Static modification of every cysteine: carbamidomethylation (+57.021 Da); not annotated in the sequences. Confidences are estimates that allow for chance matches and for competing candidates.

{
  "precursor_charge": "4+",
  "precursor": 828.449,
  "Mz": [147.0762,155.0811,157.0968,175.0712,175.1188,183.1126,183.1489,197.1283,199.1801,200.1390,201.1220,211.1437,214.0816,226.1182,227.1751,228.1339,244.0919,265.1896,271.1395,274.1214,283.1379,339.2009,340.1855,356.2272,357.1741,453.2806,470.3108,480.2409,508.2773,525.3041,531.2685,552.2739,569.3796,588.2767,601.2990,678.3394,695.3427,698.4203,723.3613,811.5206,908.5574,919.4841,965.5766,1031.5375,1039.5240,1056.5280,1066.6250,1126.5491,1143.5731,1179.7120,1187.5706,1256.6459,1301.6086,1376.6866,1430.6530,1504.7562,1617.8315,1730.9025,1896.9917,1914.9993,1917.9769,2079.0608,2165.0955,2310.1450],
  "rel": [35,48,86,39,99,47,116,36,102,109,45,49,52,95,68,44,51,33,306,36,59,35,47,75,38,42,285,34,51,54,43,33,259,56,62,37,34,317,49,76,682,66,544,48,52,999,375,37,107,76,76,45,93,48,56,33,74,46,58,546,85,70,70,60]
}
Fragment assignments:
y1 +R: 175.1188
y4 +PVV: 470.3108
y5 +V: 569.3796
y6 +E: 698.4203
y8 +PI: 908.5574
y9 +G: 965.5766
y10 +T: 1066.6250
y11 +I: 1179.7120
b2 +GV: 157.0968
b3 +N: 271.1395
y3-17: 356.2272
y4-17: 453.2806
y10-17^2: 525.3041
b7-17: 552.2739
b9-18: 695.3427
int GP: 155.0811
int PL-28: 183.1489
int VP: 197.1283
int NI-28: 200.1390
int PL: 211.1437
int PQ: 226.1182
int NI: 228.1339
int GPQ: 283.1379
int PQI: 339.2009
int PIE: 340.1855
Best candidate: GVNIGGAGSYIYEKPLTEGPQITGPIEVPVVR 0.90
Mods: none | Formula: C150H240N38O46 | Monoisotopic mass: 3309.7609 Da | Intensity explained: 52% | Backbone bonds with an ion: 10 of 31 | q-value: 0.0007 | Order not fixed by the main ion series: G1-V2, I4-Q21, P25-I26, P29-V31

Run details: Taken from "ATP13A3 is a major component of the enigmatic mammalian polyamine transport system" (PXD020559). The material is from Cricetulus griseus. Sample conditions: strain: CHO cells; material: cells; extract: membrane fraction. Protein cleavage by trypsin. The experiment used Q Exactive HF as its mass spectrometer. Fragments with a clear isotope pattern were recalculated as singly charged ions.